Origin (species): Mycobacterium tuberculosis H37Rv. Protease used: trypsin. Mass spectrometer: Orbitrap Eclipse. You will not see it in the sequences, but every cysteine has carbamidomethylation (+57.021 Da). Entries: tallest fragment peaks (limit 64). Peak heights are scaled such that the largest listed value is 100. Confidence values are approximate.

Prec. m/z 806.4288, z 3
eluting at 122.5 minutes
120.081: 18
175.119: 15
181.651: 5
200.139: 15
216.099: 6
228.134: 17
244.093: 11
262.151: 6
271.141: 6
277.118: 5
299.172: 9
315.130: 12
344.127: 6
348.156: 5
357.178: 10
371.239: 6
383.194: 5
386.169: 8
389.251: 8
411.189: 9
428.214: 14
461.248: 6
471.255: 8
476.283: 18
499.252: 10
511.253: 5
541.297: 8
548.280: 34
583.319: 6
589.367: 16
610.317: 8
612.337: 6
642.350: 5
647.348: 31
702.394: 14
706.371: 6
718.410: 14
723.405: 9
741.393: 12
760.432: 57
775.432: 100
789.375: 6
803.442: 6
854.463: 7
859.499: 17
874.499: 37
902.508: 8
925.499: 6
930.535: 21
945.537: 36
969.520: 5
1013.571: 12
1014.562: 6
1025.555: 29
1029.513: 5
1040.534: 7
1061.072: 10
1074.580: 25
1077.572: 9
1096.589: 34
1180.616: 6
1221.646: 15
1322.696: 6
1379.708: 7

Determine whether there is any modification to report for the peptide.
Modified: yes (oxidation on M14).

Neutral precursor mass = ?
Result 2416.265 Da; calc: (m/z − 1.00728) × 3.

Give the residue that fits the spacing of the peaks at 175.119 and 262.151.
The gap amounts to 87.032; the matching residue is serine (S) at residue mass 87.032.

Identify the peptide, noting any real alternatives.
AAQDLLELANTSLM[+15.9949]AVLVSQASR
Confidence: 99%

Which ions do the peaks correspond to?
y1 175.12
y2 262.15
y4 461.25
y5 548.28
y6 647.35
y7 760.43
y8 859.50
y9 930.54
y10 1077.57
b3 271.14
b4 386.17
b5 499.25
b6 612.34
b8 854.46
b9 925.50
y10-64 1013.57
b13-18 1322.70
a5 471.26
int LAN 299.17
int AQD 315.13
Probably co-isolated: LNEALTVVEAGTFEAVGEISTLR (3+), giving b2 228.13, b3 357.18, y3 389.25, b4 428.21, y4 476.28, b5 541.30, y5 589.37, b6 642.35, y6 718.41, y7 775.43, y8 874.50, y9 945.54, b9 969.52, y10 1074.58, y11 1221.65